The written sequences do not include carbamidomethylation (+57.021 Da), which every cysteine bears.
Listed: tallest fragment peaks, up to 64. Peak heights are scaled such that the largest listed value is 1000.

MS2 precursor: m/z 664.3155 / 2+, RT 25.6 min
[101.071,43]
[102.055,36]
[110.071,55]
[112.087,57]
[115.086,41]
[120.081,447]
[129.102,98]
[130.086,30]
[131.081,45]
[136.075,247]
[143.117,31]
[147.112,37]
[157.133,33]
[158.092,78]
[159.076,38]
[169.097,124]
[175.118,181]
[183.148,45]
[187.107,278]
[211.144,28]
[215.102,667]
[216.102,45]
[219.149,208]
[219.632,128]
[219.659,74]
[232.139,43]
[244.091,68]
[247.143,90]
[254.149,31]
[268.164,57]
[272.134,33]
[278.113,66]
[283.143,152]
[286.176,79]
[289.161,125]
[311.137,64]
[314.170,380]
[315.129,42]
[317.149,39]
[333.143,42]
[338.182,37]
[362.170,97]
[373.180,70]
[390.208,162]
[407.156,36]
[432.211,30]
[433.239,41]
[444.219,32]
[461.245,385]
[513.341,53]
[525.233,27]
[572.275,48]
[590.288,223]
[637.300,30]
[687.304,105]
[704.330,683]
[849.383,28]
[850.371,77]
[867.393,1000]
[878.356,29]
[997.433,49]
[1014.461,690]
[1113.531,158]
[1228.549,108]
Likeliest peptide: VDVFYNEATGGR (0.99)
Molecular formula: C58H86N16O20
Calculated mass: 1326.6204 Da
Error: -3.0 ppm
Bond coverage: 10 of 11
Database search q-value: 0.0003
Ion assignments:
[101.071,43] (n/a)
[102.055,36] (immonium E)
[110.071,55] (n/a)
[112.087,57] (immonium R-NH3)
[115.086,41] (n/a)
[120.081,447] (immonium F)
[129.102,98] (n/a)
[130.086,30] (n/a)
[131.081,45] (int TG-CO)
[136.075,247] (immonium Y)
[143.117,31] (n/a)
[147.112,37] (n/a)
[157.133,33] (n/a)
[158.092,78] (y1-NH3)
[159.076,38] (int TG)
[169.097,124] (n/a)
[175.118,181] (y1)
[183.148,45] (n/a)
[187.107,278] (a2)
[211.144,28] (n/a)
[215.102,667] (b2)
[216.102,45] (n/a)
[219.149,208] (int VF-CO)
[219.632,128] (n/a)
[219.659,74] (n/a)
[232.139,43] (y2)
[244.091,68] (int NE)
[247.143,90] (int VF)
[254.149,31] (n/a)
[268.164,57] (n/a)
[272.134,33] (y3-NH3)
[278.113,66] (int YN)
[283.143,152] (int FY-CO)
[286.176,79] (a3)
[289.161,125] (y3)
[311.137,64] (int FY)
[314.170,380] (b3)
[315.129,42] (int NEA)
[317.149,39] (n/a)
[333.143,42] (n/a)
[338.182,37] (n/a)
[362.170,97] (int DVF)
[373.180,70] (y4-NH3)
[390.208,162] (y4)
[407.156,36] (int YNE)
[432.211,30] (n/a)
[433.239,41] (n/a)
[444.219,32] (y5-NH3)
[461.245,385] (n/a)
[513.341,53] (n/a)
[525.233,27] (int DVFY)
[572.275,48] (y6-H2O)
[590.288,223] (y6)
[637.300,30] (n/a)
[687.304,105] (y7-NH3)
[704.330,683] (y7)
[849.383,28] (b7-H2O)
[850.371,77] (n/a)
[867.393,1000] (b7)
[878.356,29] (n/a)
[997.433,49] (y9-NH3)
[1014.461,690] (y9)
[1113.531,158] (y10)
[1228.549,108] (y11)

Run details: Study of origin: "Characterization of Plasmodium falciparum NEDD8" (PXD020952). Species sampled: Plasmodium falciparum D10. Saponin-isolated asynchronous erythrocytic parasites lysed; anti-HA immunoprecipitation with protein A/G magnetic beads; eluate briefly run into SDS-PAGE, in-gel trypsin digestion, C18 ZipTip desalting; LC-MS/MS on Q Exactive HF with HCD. Conditions of this sample: strain: D10; material: asexual erythrocytic stage parasites (saponin-isolated); treatment: anti-HA immunoprecipitation; medium: RPMI1640-albumax in human erythrocytes; time: asynchronous culture; extract: anti-HA immunoprecipitate, in-gel trypsin digest. The proteins underwent trypsin digestion. Mass spectrometer Q Exactive HF, fragmentation HCD.